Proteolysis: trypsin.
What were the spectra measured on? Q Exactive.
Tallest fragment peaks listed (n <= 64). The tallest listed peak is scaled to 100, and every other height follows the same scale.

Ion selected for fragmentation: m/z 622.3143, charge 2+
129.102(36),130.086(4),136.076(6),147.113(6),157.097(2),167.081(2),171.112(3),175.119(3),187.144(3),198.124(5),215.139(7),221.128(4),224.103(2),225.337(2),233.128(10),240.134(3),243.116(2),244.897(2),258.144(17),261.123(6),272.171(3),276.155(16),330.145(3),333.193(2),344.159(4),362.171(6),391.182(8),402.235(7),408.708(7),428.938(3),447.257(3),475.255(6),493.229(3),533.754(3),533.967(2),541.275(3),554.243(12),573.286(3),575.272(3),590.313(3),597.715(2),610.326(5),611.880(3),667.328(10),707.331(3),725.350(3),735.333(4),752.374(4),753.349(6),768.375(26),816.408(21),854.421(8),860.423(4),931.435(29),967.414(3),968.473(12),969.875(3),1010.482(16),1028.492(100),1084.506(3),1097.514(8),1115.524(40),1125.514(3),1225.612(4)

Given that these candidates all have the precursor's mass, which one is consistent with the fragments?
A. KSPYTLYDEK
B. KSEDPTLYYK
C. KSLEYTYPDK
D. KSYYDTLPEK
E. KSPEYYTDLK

Answer: A

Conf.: confident, 99%
Assigned peaks:
1028.492,y8
1115.524,y9
129.102,y1-H2O
931.435,y7
768.375,y6
258.144,y2-H2O
276.155,y2
1010.482,y8-H2O
968.473,b8
554.243,y4
667.328,y5
233.128,internal-PY-CO
1097.514,b9
391.182,y3
215.139,internal-TL
147.113,y1
475.255,internal-PYTL
362.171,internal-PYT
753.349,internal-PYTLYD
136.076,imm(Y)
261.123,internal-PY
198.124,b2-H2O
344.159,internal-PYT-H2O
130.086,y1-NH3
187.144,internal-TL-CO
493.229,internal-TLYD